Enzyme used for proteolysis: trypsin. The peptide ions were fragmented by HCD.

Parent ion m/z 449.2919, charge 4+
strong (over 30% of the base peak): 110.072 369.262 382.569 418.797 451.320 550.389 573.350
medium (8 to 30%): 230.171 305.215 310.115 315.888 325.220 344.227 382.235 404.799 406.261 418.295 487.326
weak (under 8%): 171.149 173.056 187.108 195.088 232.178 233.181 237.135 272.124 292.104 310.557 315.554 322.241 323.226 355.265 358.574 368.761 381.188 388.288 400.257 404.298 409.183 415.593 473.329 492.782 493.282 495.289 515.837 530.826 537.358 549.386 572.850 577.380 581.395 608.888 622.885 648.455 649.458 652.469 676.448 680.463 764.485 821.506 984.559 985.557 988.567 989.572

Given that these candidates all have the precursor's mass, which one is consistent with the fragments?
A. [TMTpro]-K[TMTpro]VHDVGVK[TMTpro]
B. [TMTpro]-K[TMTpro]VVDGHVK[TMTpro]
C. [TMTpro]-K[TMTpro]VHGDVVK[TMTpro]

Answer: C
How many b and y ions match? 9 for A, 7 for B and 15 for C.

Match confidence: 99%
Labelled peaks: 382.569 b5+++, 451.320 y1, 418.797 b2++, 110.072 imm. H, 573.350 b5++, 550.389 y2, 369.262 b1++, 325.220 b3+++, 310.115 int HGD, 487.326 b3++, 344.227 b4+++, 305.215 cleaved tag, 649.458 y3, 821.506 y5, 622.885 b6++, 195.088 int HG, 409.183 int VHGD, 764.485 y4, 515.837 b4++, 415.593 b6+++, 272.124 int GDV, 237.135 int VH, 173.056 int GD